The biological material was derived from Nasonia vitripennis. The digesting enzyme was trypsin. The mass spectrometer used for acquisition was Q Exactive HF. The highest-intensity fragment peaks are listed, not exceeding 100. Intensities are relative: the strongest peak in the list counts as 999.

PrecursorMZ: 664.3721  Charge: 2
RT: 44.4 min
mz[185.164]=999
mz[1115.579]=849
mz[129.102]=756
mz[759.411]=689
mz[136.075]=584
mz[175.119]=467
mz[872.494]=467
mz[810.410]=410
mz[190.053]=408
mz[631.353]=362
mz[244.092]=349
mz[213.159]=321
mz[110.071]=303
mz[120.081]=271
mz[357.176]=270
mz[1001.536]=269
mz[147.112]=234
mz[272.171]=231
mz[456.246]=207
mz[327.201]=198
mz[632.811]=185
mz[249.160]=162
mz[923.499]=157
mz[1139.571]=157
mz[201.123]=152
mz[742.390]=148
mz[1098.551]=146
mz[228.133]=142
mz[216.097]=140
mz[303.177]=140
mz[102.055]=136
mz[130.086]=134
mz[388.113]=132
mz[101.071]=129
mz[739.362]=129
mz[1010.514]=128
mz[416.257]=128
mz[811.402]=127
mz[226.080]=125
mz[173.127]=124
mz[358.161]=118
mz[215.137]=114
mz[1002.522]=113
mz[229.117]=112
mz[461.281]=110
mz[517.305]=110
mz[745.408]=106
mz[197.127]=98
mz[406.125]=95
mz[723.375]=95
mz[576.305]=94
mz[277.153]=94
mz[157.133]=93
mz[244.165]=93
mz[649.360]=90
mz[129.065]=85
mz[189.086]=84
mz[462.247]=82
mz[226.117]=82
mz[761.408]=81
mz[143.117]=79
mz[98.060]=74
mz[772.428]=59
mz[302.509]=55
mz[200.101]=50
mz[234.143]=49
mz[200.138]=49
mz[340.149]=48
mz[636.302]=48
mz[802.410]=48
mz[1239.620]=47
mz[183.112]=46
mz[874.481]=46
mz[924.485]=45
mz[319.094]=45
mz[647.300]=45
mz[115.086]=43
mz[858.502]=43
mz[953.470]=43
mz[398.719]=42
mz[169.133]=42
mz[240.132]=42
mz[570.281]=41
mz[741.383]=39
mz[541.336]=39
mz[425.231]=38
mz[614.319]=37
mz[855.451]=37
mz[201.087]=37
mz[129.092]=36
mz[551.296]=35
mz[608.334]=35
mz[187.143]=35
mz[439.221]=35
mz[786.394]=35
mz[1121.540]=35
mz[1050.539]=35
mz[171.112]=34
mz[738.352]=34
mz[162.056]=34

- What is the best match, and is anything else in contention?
  VINELQNTIQR
How sure: 99%

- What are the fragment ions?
  y(1) (175.119) | y(2) (303.177) | y(3) (416.257) | y(4) (517.305) | y(5) (631.353) | y(6) (759.411) | y(7) (872.494) | y(8) (1001.536) | y(9) (1115.579) | b(2) (213.159) | b(3) (327.201) | b(4) (456.246) | y(5)-NH3 (614.319) | y(6)-NH3 (742.390) | y(9)-NH3 (1098.551) | b(4)-NH3 (439.221) | a(2) (185.164) | internal INE (357.176) | immonium Q (101.071) | immonium E (102.055)

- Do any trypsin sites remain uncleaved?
  No site was missed.

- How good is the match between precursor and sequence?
  That is an error of +3.1 ppm, since the calculated m/z is 664.3701.